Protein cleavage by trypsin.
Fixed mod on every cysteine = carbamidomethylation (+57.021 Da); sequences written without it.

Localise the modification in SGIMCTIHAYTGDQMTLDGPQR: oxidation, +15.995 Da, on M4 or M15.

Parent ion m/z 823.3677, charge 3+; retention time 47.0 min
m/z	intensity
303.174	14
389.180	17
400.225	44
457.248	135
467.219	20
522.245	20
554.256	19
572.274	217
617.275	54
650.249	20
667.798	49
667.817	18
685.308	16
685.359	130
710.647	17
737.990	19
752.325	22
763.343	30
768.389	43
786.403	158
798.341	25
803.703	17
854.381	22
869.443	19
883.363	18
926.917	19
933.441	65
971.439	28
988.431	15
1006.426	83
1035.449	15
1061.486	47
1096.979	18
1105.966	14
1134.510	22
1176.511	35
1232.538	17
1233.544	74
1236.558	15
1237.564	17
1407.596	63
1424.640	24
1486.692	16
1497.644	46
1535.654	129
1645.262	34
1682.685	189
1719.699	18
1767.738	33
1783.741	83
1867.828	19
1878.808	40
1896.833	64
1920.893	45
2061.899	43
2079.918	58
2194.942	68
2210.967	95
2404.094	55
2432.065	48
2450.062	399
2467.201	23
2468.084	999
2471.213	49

Looking at y_8 at 933.441, b_13 at 1407.596 and y_18 at 2079.918, the match is with M15, not with M4. The location is M15: SGIMCTIHAYTGDQM[+15.9949]TLDGPQR.

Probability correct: 99%
Assignments: {"y_2": 303.174, "b_4": 389.180, "y_3": 400.225, "y_4": 457.248, "y_8²⁺": 467.219, "y_9-H2O²⁺": 522.245, "y_5-H2O": 554.256, "y_5": 572.274, "y_11²⁺": 617.275, "b_6": 650.249, "y_12²⁺": 667.798, "y_6": 685.359, "b_7": 763.343, "y_7-H2O": 768.389, "y_7": 786.403, "y_8-CH4SO": 869.443, "b_16-H2O²⁺": 883.363, "y_8": 933.441, "b_9": 971.439, "b_18²⁺": 1006.426, "y_9": 1061.486, "y_19-H2O²⁺": 1096.979, "y_19²⁺": 1105.966, "b_10": 1134.510, "y_10": 1176.511, "y_11": 1233.544, "b_13": 1407.596, "y_13": 1497.644, "b_14": 1535.654, "b_15": 1682.685, "b_16": 1783.741, "b_17-H2O": 1878.808, "b_17": 1896.833, "y_18-H2O": 2061.899, "y_18": 2079.918, "y_19": 2210.967, "p": 2468.084}